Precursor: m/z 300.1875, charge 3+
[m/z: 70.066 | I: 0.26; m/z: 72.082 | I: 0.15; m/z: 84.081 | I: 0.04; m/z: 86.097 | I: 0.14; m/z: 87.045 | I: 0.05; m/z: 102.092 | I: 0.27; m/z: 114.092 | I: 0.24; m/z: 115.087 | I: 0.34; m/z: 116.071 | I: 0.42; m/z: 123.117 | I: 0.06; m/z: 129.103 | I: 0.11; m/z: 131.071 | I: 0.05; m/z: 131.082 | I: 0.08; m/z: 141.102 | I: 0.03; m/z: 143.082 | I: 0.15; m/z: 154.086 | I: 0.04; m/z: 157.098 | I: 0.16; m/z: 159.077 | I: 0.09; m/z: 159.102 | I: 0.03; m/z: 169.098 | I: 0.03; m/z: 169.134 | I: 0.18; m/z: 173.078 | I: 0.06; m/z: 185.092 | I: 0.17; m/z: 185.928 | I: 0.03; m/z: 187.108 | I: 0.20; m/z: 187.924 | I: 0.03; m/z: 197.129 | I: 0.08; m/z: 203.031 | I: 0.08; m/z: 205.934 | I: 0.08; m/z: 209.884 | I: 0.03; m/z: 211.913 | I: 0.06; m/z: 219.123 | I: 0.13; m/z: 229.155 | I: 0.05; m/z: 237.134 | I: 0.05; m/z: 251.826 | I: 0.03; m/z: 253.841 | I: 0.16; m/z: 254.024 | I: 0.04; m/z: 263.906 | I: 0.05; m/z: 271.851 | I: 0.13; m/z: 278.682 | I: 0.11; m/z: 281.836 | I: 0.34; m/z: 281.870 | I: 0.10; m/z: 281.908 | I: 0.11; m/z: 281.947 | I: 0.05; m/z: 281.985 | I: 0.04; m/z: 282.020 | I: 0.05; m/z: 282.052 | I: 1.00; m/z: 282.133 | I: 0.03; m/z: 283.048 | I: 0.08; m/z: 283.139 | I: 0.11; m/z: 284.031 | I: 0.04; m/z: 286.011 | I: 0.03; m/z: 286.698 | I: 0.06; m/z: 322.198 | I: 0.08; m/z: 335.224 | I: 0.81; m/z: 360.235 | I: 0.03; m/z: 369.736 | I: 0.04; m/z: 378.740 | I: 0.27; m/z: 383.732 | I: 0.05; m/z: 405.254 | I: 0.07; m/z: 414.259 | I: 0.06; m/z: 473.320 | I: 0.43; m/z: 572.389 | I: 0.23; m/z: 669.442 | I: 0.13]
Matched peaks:
| m/z | ion |
|---|---|
| 473.320 | y4 |
| 572.389 | y5 |
| 286.698 | y5^2 |
| 669.442 | y6 |
| 335.224 | y6^2 |
| 378.740 | y7^2 |
| 414.259 | y8^2 |
| 143.082 | b2 |
| 114.092 | y1-H2O |
| 369.736 | y7-H2O^2 |
| 405.254 | y8-H2O^2 |
| 115.087 | a2 |
| 70.066 | immonium P |
| 72.082 | immonium V |
| 84.081 | immonium K-NH3 |
| 86.097 | immonium L/I |
Top hit: AASPVGKRL (almost certain, 99%)
PTMs: none; Elemental formula: C39H71N13O11; Monoisotopic mass: 897.5396 Da; Precursor mass error: +1.2 ppm; Explained intensity: 39%; Bonds covered: 5 of 8; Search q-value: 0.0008; Precursor neutral mass: 897.541 Da

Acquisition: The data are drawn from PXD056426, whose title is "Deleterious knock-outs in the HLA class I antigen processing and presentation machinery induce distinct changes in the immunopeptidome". Sample: Homo sapiens. The sample: strain: HAP1; material: cultured cells; extract: HLA class I immunopeptides (W6/32 immunoprecipitation). Take into account that no protease digestion was applied to these peptides. Instrument used: Q Exactive HF. Fragmentation used: HCD.